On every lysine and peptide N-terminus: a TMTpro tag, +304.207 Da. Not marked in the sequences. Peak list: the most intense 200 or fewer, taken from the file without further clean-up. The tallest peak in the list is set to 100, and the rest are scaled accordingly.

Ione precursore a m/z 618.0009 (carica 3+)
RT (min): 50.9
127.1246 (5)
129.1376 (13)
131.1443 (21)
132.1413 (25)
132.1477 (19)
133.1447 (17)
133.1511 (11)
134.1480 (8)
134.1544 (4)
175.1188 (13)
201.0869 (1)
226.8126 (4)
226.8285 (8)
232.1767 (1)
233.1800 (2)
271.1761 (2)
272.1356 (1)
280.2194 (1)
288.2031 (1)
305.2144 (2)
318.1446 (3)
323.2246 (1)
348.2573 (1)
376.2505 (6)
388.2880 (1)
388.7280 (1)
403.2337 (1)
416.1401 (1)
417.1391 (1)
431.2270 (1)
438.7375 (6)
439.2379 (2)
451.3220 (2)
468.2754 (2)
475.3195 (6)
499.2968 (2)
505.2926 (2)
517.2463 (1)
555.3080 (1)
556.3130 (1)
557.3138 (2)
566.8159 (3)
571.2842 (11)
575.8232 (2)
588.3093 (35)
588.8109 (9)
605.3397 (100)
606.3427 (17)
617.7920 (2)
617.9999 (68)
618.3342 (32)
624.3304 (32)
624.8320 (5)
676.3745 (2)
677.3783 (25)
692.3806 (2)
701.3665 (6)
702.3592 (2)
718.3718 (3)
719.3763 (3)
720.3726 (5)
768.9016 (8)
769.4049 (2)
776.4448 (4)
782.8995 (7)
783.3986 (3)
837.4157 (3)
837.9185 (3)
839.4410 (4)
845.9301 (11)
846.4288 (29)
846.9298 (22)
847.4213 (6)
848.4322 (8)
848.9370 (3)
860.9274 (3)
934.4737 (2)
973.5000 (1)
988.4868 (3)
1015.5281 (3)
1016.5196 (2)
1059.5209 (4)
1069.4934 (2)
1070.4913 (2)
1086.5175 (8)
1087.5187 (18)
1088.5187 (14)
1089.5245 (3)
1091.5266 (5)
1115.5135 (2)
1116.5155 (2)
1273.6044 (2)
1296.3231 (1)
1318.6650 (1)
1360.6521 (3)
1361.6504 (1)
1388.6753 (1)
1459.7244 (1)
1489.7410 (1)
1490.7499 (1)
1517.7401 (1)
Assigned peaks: reporter at 127.1246, reporter at 129.1376, reporter at 131.1443, reporter at 132.1413, reporter at 132.1477, reporter at 133.1447, reporter at 133.1511, reporter at 134.1480, reporter at 134.1544, y1 at 175.1188, int. AE at 201.0869, y2-NH3 at 271.1761, int. RD at 272.1356, y2 at 288.2031, cleaved tag at 305.2144, int. PGY at 318.1446, a1 at 348.2573, b1 at 376.2505, int. PGYL at 431.2270, y7²⁺ at 438.7375, y7²⁺ iso1 at 439.2379, b2 at 475.3195, b8²⁺ at 566.8159, y10²⁺ at 588.3093, y10²⁺ iso1 at 588.8109, y5 at 605.3397, y5 iso1 at 606.3427, prec³⁺ at 617.9999, prec³⁺ iso1 at 618.3342, b9²⁺ at 624.3304, b9²⁺ iso1 at 624.8320, b4 at 677.3783, b11²⁺ at 701.3665, y6-H2O at 702.3592, y6 at 720.3726, b5 at 776.4448, b12²⁺ at 782.8995, b12²⁺ iso1 at 783.3986, b13²⁺ at 839.4410, y8-NH3 at 988.4868, y9-NH3 at 1059.5209, y11-NH3 at 1273.6044, y12-NH3 at 1360.6521, y12-NH3 iso1 at 1361.6504, y13-NH3 at 1459.7244
Proposed peptide: AVSDVAERDPGYLR
Confidence in the match: 99%
Formula: C74[13C]7H131N21[15N]2O26 | Mass error: -0.1 ppm | Matched intensity: 70% | Observed mass: 1850.981 Da | Order taken from the database: S3-D4, A6-E7, P10-G11

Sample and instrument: The digestion used trypsin. Acquisition instrument: Orbitrap Fusion Lumos.